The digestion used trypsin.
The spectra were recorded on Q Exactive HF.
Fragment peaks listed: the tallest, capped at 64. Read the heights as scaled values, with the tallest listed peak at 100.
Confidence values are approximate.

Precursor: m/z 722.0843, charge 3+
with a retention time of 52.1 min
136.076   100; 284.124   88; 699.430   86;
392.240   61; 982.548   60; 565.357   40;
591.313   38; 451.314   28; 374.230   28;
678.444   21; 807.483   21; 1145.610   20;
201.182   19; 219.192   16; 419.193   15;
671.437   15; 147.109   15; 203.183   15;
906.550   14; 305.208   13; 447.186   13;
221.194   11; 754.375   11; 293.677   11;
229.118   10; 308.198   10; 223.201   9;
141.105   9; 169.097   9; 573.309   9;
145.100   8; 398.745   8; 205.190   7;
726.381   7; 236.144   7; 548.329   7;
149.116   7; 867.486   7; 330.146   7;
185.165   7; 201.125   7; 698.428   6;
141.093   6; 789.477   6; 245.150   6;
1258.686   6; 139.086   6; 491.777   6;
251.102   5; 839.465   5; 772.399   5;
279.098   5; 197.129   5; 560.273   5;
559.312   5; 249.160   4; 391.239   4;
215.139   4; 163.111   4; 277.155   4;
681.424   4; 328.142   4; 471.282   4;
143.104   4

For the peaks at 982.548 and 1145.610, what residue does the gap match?
Observed 163.062, residue mass 163.063, matched to tyrosine (Y).

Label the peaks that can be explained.
imm(Y): 136.076
int. PA: 169.097
int. VE: 229.118
int. YL-CO: 249.160
int. DY-CO: 251.102
int. YL: 277.155
int. DY: 279.098
int. PAD: 284.124
int. PPL: 308.198
b(1)+: 392.240
int. PADY: 447.186
y(1)+: 451.314
b(2)-H2O+: 471.282
y(2)-NH3+: 548.329
y(2)+: 565.357
int. PPLPAD: 591.313
a(4)+: 671.437
y(3)+: 678.444
b(4)-H2O+: 681.424
b(4)+: 699.430
y(4)-H2O+: 789.477
y(4)+: 807.483
y(5)+: 906.550
b(7)+: 982.548
b(8)+: 1145.610
b(9)+: 1258.686

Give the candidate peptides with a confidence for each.
* (+304.21)-SPPLPADYLVEINK(+304.21) (secure)

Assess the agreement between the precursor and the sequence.
A theoretical m/z of 722.0873 puts the error at -4.2 ppm.